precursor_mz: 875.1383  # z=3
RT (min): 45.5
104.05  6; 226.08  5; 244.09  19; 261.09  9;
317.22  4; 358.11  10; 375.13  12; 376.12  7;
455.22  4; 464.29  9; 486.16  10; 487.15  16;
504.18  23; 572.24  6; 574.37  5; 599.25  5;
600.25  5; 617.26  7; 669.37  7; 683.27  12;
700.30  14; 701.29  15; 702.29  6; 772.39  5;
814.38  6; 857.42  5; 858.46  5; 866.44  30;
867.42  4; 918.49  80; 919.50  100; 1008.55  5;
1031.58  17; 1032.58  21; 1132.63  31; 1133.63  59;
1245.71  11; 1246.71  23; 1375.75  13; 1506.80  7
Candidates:
1. NVRGELPLEVEDLEDEVLGLKTR (uncertain)
Peak labels: 574.37 is y5, 669.37 is b6, 1008.55 is b9
Likely also present: QDMEITIPEEVFGIK, 2+, precursor 874.94. Ions: 244.09 is b2, 317.22 is y3, 375.13 is b3, 464.29 is y4, 504.18 is b4, 617.26 is b5, 918.49 is y8, 1031.58 is y9, 1132.63 is y10, 1245.71 is y11

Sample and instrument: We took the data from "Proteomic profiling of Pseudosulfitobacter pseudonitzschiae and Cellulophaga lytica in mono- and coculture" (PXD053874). Organisms in this study: Cellulophaga lytica and Pseudosulfitobacter pseudonitzschiae. The sample: material: cells from agar colonies; medium: RMAR agar (1.2% agar). Cleavage enzyme: trypsin. Acquisition: HCD on Orbitrap Exploris 480.